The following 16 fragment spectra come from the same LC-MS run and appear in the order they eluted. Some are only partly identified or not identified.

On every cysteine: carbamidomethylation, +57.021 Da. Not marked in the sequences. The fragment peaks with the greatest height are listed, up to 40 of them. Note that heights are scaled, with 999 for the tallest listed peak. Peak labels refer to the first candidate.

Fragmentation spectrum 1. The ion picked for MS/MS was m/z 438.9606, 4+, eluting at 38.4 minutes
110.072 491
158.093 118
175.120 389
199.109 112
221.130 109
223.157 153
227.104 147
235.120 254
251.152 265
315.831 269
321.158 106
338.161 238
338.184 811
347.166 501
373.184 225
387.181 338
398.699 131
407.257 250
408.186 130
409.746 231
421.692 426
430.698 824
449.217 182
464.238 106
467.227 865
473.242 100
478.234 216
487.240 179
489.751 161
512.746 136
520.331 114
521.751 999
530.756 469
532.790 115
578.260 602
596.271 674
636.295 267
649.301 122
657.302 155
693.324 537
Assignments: 175.12 (y1 +R); 338.18 (y2 +Y); 467.23 (y3 +E); 596.27 (y4 +E); 693.32 (y5 +P); 347.17 (y5^2); 373.18 (y9^3); 251.15 (b2 +HL); 636.30 (b5 +M[Oxidation]TH); 387.18 (b6^2 +H); 430.70 (b7^2 +S); 487.24 (b8^2 +L); 530.76 (b9^2 +S); 158.09 (y1-NH3); 321.16 (y2-NH3); 449.22 (y3-H2O); 578.26 (y4-H2O); 338.16 (y5-H2O^2); 421.69 (b7-H2O^2); 478.23 (b8-H2O^2); 521.75 (b9-H2O^2); 223.16 (a2); 199.11 (int(PE-CO)); 227.10 (int(PE)); 110.07 (imm. H)
Peptide call: HLM[Oxidation]THHSLSPEEYR 0.99
Elemental formula: C75H113N23O24S
Intensity explained: 81%
Backbone bonds with an ion: 10 of 13
Neutral mass: 1751.813 Da

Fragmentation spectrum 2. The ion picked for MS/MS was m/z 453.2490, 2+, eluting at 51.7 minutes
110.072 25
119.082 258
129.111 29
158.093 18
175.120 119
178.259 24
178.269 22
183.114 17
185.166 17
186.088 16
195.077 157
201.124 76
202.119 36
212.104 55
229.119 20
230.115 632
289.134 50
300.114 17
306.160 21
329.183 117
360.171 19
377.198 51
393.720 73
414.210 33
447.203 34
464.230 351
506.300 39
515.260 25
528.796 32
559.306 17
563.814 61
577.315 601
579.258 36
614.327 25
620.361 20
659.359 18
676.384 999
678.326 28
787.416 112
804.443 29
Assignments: 175.12 (y1 +R); 306.16 (y2 +M); 377.20 (y3 +A); 464.23 (y4 +S); 577.32 (y5 +I); 676.38 (y6 +V); 804.44 (y7 +Q); 230.12 (b2 +TQ); 329.18 (b3 +V); 158.09 (y1-NH3); 289.13 (y2-NH3); 360.17 (y3-NH3); 447.20 (y4-NH3); 559.31 (y5-H2O); 659.36 (y6-NH3); 787.42 (y7-NH3); 393.72 (y7-H2O^2); 212.10 (b2-H2O); 202.12 (a2); 183.11 (int(IS-H2O)); 201.12 (int(IS))
Peptide call: TQVISAMR 0.99
Elemental formula: C37H68N12O12S
Intensity explained: 80%
Backbone bonds with an ion: 7 of 7
Neutral mass: 904.483 Da

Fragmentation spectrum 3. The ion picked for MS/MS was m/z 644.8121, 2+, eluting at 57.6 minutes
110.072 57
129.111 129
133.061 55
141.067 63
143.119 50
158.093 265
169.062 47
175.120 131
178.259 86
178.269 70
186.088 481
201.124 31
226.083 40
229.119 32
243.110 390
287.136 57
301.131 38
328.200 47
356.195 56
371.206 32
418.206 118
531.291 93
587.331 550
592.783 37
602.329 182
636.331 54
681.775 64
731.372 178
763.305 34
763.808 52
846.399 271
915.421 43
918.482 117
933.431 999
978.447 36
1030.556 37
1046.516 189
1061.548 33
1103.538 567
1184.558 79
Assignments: 175.12 (y1 +R); 418.21 (y3 +NE); 531.29 (y4 +I); 602.33 (y5 +A); 731.37 (y6 +E); 846.40 (y7 +D); 933.43 (y8 +S); 1046.52 (y9 +L); 1103.54 (y10 +G); 186.09 (b2 +NA); 243.11 (b3 +G); 356.20 (b4 +L); 287.14 (y2-NH3); 915.42 (y8-H2O); 169.06 (b2-NH3); 226.08 (b3-NH3); 158.09 (a2); 328.20 (a4); 201.12 (int(LS))
Peptide call: NAGLSDEAINER 0.99
Elemental formula: C51H85N17O22
Intensity explained: 71%
Backbone bonds with an ion: 9 of 11
Neutral mass: 1287.610 Da

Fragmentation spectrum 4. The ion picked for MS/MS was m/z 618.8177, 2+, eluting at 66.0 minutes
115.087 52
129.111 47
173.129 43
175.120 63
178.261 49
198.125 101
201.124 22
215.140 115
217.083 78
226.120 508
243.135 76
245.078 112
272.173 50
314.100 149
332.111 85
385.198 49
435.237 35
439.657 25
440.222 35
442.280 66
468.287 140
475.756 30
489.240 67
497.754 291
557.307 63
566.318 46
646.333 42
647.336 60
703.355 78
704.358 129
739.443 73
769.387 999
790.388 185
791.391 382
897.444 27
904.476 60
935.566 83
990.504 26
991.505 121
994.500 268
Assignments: 175.12 (y1 +R); 272.17 (y2 +P); 442.28 (y4 +AV); 557.31 (y5 +D); 769.39 (y7 +PD); 385.20 (y7^2); 897.44 (y8 +Q); 994.50 (y9 +P); 497.75 (y9^2); 243.14 (b2 +LE); 440.22 (y8-H2O^2); 489.24 (y9-NH3^2); 215.14 (a2); 198.13 (int(PQ-CO)); 226.12 (int(PQ))
Peptide call: LEPQPDDAVPR 0.99
Elemental formula: C53H85N15O19
Intensity explained: 56%
Backbone bonds with an ion: 7 of 10
Neutral mass: 1235.621 Da
Apparently also in the isolation window: DESISGPNPYR [z=2] - 245.08 (b2); 332.11 (b3); 435.24 (y3); 646.33 (y5); 703.36 (y6); 790.39 (y7); 990.50 (y9)

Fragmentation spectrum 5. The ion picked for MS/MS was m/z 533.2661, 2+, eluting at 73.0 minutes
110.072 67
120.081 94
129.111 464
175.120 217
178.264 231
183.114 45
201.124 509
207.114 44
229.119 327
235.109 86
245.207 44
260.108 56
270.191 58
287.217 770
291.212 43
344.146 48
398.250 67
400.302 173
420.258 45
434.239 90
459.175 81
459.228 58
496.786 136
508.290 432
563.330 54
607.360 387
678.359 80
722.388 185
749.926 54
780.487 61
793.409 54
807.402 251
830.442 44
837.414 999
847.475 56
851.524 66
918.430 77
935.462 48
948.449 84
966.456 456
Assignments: 175.12 (y1 +R); 508.29 (y4 +GYL); 607.36 (y5 +V); 722.39 (y6 +D); 837.41 (y7 +D); 966.46 (y8 +E); 229.12 (b2 +VE); 344.15 (b3 +D); 459.18 (b4 +D); 434.24 (y3-NH3); 948.45 (y8-H2O); 201.12 (a2)
Peptide call: VEDDVGYLR 0.99
Elemental formula: C46H72N12O17
Intensity explained: 53%
Backbone bonds with an ion: 6 of 8
Neutral mass: 1064.518 Da

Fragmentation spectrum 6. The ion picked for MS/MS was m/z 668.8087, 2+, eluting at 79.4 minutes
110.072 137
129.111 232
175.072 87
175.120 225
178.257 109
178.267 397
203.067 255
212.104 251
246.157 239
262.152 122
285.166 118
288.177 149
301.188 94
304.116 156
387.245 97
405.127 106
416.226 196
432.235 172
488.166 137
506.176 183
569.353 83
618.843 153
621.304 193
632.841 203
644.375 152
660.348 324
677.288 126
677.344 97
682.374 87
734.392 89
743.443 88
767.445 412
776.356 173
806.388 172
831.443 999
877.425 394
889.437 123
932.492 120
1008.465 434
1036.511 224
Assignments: 175.12 (y1 +R); 621.30 (y5); 734.39 (y6 +L); 831.44 (y7 +P); 416.23 (y7^2); 932.49 (y8 +T); 203.07 (b2 +SD); 405.13 (b4 +SD); 506.18 (b5 +T); 767.45 (y7-CH4SO); 488.17 (b5-H2O); 175.07 (a2); 304.12 (int(SDT))
Peptide call: SDSDTPLADM[Oxidation]IR 0.50 or SDSDTPIADM[Oxidation]IR 0.50
The I/L forms fit the peaks equally well.
Neutral mass: 1335.603 Da

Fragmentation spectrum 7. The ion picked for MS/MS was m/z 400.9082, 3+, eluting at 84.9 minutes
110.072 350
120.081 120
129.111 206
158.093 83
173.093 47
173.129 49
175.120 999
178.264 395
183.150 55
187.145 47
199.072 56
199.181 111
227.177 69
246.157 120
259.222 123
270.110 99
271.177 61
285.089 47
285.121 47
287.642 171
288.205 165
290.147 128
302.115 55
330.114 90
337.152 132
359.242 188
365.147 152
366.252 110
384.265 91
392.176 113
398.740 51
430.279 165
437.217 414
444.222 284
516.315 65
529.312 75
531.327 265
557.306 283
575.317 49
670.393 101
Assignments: 175.12 (y1 +R); 246.16 (y2 +A); 359.24 (y3 +L); 430.28 (y4 +A); 531.33 (y5 +T); 158.09 (b3^2 +SRA); 444.22 (b4 +E); 557.31 (b5 +L); 670.39 (b6 +L); 529.31 (a5)
Peptide call: SRAELLTALAR 0.99
Elemental formula: C51H93N17O16
Intensity explained: 41%
Backbone bonds with an ion: 8 of 10
Neutral mass: 1199.703 Da

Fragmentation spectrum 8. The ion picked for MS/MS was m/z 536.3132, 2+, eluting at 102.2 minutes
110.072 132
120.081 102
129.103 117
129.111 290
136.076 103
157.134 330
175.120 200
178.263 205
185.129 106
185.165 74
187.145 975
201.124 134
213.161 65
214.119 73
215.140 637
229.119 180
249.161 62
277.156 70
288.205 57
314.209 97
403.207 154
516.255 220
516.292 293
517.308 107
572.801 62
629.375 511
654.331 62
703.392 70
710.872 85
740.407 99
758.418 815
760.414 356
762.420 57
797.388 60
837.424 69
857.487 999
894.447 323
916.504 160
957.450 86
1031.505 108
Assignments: 175.12 (y1 +R); 403.21 (y3 +NN); 516.29 (y4 +I); 629.38 (y5 +L); 758.42 (y6 +E); 857.49 (y7 +V); 215.14 (b2 +TL); 314.21 (b3 +V); 740.41 (y6-H2O); 187.15 (a2); 185.17 (int(LV-CO)); 201.12 (int(VE-CO)); 213.16 (int(LV)); 229.12 (int(VE))
Peptide call: TLVELINNR 0.99
Elemental formula: C46H82N14O15
Intensity explained: 60%
Backbone bonds with an ion: 6 of 8
Neutral mass: 1070.612 Da

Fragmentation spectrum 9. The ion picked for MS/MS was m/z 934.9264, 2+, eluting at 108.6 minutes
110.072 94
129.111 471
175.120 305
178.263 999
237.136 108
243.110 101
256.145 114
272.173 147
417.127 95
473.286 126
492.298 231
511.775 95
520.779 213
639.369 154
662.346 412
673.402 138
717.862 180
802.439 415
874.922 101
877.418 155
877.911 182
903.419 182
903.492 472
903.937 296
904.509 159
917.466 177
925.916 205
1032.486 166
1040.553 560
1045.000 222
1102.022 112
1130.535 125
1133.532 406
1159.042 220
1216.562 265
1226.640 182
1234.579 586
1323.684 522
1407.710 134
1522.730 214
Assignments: 175.12 (y1 +R); 473.29 (y5); 673.40 (y7 +SI); 802.44 (y8 +E); 903.49 (y9 +T); 1040.55 (y10 +H); 520.78 (y10^2); 1226.64 (y11 +W); 1323.68 (y12 +P); 662.35 (y12^2); 877.42 (y16^2); 417.13 (b4); 511.78 (y10-H2O^2); 717.86 (y13-H2O^2); 925.92 (precursor-H2O^2); 110.07 (imm. H)
Peptide call: DGEDEPWHTESIAGGIR 0.99
Elemental formula: C79H117N23O30
Intensity explained: 42%
Backbone bonds with an ion: 10 of 16
Neutral mass: 1867.838 Da

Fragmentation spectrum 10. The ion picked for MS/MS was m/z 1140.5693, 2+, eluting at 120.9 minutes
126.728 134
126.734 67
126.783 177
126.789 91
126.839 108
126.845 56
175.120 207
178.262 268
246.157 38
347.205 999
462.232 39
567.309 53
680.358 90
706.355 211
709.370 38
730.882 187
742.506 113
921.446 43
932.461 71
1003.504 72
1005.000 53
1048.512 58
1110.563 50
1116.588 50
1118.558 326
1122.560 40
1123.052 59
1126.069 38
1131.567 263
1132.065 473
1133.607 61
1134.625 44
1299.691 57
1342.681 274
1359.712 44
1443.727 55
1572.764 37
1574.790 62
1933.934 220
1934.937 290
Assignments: 175.12 (y1 +R); 246.16 (y2 +A); 347.21 (y3 +T); 462.23 (y4 +D); 706.36 (y6 +PF); 1133.61 (y10); 567.31 (y10^2); 1359.71 (y12 +PE); 680.36 (y12^2); 730.88 (y13^2 +T); 1005.00 (y18^2); 1048.51 (y19^2 +S); 1574.79 (b15); 1933.93 (b18 +PFD); 932.46 (y8-NH3); 1003.50 (y9-NH3); 1116.59 (y10-NH3); 1342.68 (y12-NH3); 1443.73 (y13-NH3); 1572.76 (y14-NH3); 1131.57 (precursor-H2O^2); 1132.07 (precursor-NH3^2); 1934.94 (b18 isotope)
Peptide call: ALSTGFNETPELASRPFDTAR 0.99
Elemental formula: C99H154N28O34
Intensity explained: 70%
Backbone bonds with an ion: 10 of 20
Neutral mass: 2279.124 Da

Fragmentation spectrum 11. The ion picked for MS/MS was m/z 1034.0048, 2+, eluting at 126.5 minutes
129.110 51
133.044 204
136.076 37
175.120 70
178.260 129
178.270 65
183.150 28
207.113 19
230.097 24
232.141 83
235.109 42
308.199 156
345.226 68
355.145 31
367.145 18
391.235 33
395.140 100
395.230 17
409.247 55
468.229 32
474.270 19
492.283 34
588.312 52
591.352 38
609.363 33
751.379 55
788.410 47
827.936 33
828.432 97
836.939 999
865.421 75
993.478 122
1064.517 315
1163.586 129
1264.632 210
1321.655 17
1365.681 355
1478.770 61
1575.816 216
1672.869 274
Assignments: 175.12 (y1 +R); 232.14 (y2 +G); 345.23 (y3 +I); 474.27 (y4 +E); 588.31 (y5 +N); 751.38 (y6 +Y); 865.42 (y7 +N); 993.48 (y8 +Q); 1064.52 (y9 +A); 1163.59 (y10 +V); 1264.63 (y11 +T); 1365.68 (y12 +T); 1478.77 (y13 +I); 1575.82 (y14 +P); 788.41 (y14^2); 1672.87 (y15 +P); 836.94 (y15^2); 235.11 (b2 +YA); 395.14 (b3 +C); 827.94 (y15-H2O^2); 828.43 (y15-NH3^2); 207.11 (a2); 367.15 (a3); 308.20 (int(PPI)); 355.15 (int(CPP)); 409.25 (int(PPIT)); 468.23 (int(CPPI)); 609.36 (int(PPITTV)); 133.04 (imm. C(cam)); 136.08 (imm. Y)
Peptide call: YACPPITTVAQNYNEIGR 0.99
Elemental formula: C90H139N25O29S
Intensity explained: 90%
Backbone bonds with an ion: 16 of 17
Neutral mass: 2065.995 Da

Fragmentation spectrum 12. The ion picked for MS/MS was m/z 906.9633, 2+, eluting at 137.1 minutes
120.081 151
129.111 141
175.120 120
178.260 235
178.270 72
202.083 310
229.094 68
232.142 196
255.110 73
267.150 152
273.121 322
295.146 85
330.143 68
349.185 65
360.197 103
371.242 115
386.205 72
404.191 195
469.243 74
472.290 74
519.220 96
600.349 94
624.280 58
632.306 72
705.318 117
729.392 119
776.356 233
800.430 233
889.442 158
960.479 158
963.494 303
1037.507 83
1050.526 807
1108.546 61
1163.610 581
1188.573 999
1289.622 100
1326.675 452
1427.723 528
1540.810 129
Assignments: 175.12 (y1 +R); 371.24 (y3 +PV); 472.29 (y4 +T); 600.35 (y5 +Q); 729.39 (y6 +E); 800.43 (y7 +A); 963.49 (y8 +Y); 1050.53 (y9 +S); 1163.61 (y10 +L); 1326.68 (y11 +Y); 1427.72 (y12 +T); 1540.81 (y13 +L); 202.08 (b2 +NS); 273.12 (b3 +A); 386.21 (b4 +L); 255.11 (b3-H2O); 469.24 (b5-H2O); 632.31 (b6-H2O)
Peptide call: NSALTYLSYAEQTPVR 0.99
Elemental formula: C80H125N21O27
Intensity explained: 55%
Backbone bonds with an ion: 13 of 15
Neutral mass: 1811.912 Da
Apparently also in the isolation window: FFNNTPMAIASVDGDGR [z=2] - 232.14 (y2); 295.15 (b2); 404.19 (y4); 519.22 (y5); 624.28 (b5); 705.32 (y7); 776.36 (y8); 889.44 (y9); 960.48 (y10); 1188.57 (y12); 1289.62 (y13)

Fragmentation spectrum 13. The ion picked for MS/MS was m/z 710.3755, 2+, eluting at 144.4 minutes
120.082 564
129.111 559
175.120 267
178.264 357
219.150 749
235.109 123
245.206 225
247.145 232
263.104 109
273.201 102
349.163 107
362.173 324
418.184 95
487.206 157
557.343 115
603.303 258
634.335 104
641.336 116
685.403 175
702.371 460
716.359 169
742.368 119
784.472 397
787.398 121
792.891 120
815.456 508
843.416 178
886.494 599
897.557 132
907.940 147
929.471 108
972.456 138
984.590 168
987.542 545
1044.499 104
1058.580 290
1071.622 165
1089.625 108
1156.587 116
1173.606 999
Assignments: 175.12 (y1 +R); 603.30 (y4 +NWQ); 702.37 (y5 +V); 815.46 (y6 +L); 886.49 (y7 +A); 987.54 (y8 +T); 1058.58 (y9 +A); 1173.61 (y10 +D); 247.15 (b2 +FV); 362.17 (b3 +D); 1156.59 (y10-NH3); 219.15 (a2); 120.08 (imm. F)
Peptide call: FVDATALVNWQR 0.99
Elemental formula: C65H98N18O18
Intensity explained: 57%
Backbone bonds with an ion: 8 of 11
Neutral mass: 1418.736 Da

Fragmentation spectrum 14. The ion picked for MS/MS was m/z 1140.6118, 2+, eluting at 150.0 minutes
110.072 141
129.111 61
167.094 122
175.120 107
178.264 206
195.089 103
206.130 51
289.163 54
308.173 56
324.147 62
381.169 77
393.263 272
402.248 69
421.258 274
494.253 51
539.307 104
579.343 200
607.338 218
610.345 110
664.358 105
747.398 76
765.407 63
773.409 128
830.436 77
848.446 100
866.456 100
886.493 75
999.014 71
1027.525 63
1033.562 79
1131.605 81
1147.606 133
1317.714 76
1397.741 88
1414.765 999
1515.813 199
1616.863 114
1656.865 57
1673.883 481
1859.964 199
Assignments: 175.12 (y1 +R); 289.16 (y2 +N); 402.25 (y3 +L); 539.31 (y4 +H); 610.35 (y5 +A); 773.41 (y6 +Y); 886.49 (y7 +L); 1033.56 (y8 +F); 1147.61 (y9 +N); 1317.71 (y11 +GL); 1414.77 (y12 +P); 1515.81 (y13 +T); 1616.86 (y14 +T); 1673.88 (y15 +G); 1859.96 (y16 +W); 999.01 (y17^2 +H); 1027.53 (y18^2 +G); 421.26 (b4); 607.34 (b5 +W); 664.36 (b6 +G); 765.41 (b7 +T); 866.46 (b8 +T); 1397.74 (y12-NH3); 1656.87 (y15-NH3); 747.40 (b7-H2O); 848.45 (b8-H2O); 393.26 (a4); 579.34 (a5); 1131.61 (precursor-H2O^2); 167.09 (int(GH-CO)); 195.09 (int(GH)); 308.17 (int(LGH)); 324.15 (int(HW)); 381.17 (int(GHW)); 494.25 (int(LGHW)); 110.07 (imm. H)
Peptide call: LLGHWGTTPGLNFLYAHLNR 0.50 or LLGHWGTTPGLNFIYAHLNR 0.50
The I/L forms fit the peaks equally well.
Neutral mass: 2279.209 Da

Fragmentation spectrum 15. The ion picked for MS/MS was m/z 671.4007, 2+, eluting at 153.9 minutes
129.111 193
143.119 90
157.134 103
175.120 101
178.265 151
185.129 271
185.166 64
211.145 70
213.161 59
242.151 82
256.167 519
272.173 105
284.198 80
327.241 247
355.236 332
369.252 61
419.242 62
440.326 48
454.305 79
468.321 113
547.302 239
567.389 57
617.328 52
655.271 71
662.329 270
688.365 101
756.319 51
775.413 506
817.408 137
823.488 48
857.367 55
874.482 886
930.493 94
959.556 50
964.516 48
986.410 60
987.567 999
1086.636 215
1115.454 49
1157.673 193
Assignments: 175.12 (y1 +R); 272.17 (y2 +P); 419.24 (y3 +F); 547.30 (y4 +Q); 662.33 (y5 +D); 775.41 (y6 +L); 874.48 (y7 +V); 987.57 (y8 +I); 1086.64 (y9 +V); 1157.67 (y10 +A); 185.13 (b2 +LA); 256.17 (b3 +A); 355.24 (b4 +V); 468.32 (b5 +I); 567.39 (b6 +V); 157.13 (a2); 327.24 (a4); 440.33 (a5); 185.17 (int(VI-CO)); 213.16 (int(VI)); 242.15 (int(AAV)); 284.20 (int(AVI))
Peptide call: LAAVIVLDQFPR 0.99
Elemental formula: C63H104N16O16
Intensity explained: 79%
Backbone bonds with an ion: 10 of 11
Neutral mass: 1340.787 Da

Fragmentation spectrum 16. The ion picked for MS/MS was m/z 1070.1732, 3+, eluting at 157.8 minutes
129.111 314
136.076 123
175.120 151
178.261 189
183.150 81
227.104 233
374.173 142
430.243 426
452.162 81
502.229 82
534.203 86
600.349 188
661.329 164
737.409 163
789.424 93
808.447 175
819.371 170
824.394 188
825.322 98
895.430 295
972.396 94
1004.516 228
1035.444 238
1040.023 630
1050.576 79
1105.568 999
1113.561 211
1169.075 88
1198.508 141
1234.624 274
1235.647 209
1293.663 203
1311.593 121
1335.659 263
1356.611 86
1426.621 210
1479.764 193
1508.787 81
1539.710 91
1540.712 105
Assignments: 175.12 (y1 +R); 430.24 (y4 +PSA); 600.35 (y6 +GI); 737.41 (y7 +H); 808.45 (y8 +A); 1050.58 (y10 +EI); 1293.66 (y12 +NE); 1479.76 (y14 +SV); 1040.02 (y20^2); 1113.56 (y21^2 +F); 1169.08 (y22-NH3^2); 374.17 (int(PEF)); 452.16 (int(CYQ)); 534.20 (int(PEFC)); 136.08 (imm. Y)
Peptide call: SAPEFCYQFPGATCISVNEEIAHGIPSAR 0.90
Elemental formula: C140H210N38O45S2
Intensity explained: 37%
Backbone bonds with an ion: 10 of 28
Neutral mass: 3207.498 Da

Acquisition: The material is from Rhizobium etli CFN 42. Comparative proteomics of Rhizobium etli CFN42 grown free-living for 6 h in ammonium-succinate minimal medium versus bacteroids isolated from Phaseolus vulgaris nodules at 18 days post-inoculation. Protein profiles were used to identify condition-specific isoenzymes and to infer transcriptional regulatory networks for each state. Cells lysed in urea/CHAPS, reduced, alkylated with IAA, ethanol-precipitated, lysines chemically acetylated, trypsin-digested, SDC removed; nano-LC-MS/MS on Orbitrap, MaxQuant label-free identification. Recorded for this sample: strain: CFN42; material: bacteroids from root nodules; setting: symbiosis with Phaseolus vulgaris; time: 18 days post-inoculation. Digestion: trypsin. Spectra were recorded on LTQ using HCD fragmentation.